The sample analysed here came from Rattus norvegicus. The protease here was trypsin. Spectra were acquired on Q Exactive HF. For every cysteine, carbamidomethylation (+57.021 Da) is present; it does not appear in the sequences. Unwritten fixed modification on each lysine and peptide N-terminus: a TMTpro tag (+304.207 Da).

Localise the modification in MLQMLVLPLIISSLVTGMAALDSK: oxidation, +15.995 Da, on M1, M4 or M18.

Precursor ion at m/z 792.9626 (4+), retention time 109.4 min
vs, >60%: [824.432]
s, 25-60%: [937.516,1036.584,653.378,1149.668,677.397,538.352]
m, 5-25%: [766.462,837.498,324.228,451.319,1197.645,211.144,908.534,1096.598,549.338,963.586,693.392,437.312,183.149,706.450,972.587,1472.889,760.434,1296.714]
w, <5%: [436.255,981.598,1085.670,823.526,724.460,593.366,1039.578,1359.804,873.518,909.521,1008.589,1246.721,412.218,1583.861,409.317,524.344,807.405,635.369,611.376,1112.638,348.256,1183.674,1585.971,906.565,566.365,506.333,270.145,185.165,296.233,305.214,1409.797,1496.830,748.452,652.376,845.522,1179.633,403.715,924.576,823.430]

Site = M4; peptide = MLQM(ox)LVLPLIISSLVTGMAALDSK. Agreement with b1 at 436.255, b2 at 549.338 and b3 at 677.397 is found for M4 but not for M1. b4 at 824.432, b5 at 937.516 and b6 at 1036.584: consistent with M4, not with M18.

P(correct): 0.99
Fragment ions: 183.149 [LP-CO internal], 211.144 [LP internal], 305.214 [cleaved tag], 324.228 [LPL internal], 436.255 [b1], 437.312 [LPLI internal], 451.319 [y1], 524.344 [PLIIS internal], 538.352 [y2], 549.338 [b2], 611.376 [PLIISS internal], 635.369 [y3-H2O], 653.378 [y3], 677.397 [b3], 748.452 [y4-H2O], 760.434 [b4-CH4SO], 766.462 [y4], 807.405 [b4-NH3], 824.432 [b4], 837.498 [y5], 873.518 [b5-CH4SO], 908.534 [y6], 909.521 [a5], 937.516 [b5], 972.587 [b6-CH4SO], 1008.589 [a6], 1036.584 [b6], 1039.578 [y7], 1085.670 [b7-CH4SO], 1096.598 [y8], 1149.668 [b7], 1179.633 [y9-H2O], 1197.645 [y9], 1246.721 [b8], 1296.714 [y10], 1359.804 [b9], 1409.797 [y11], 1472.889 [b10], 1496.830 [y12], 1583.861 [y13], 1585.971 [b11]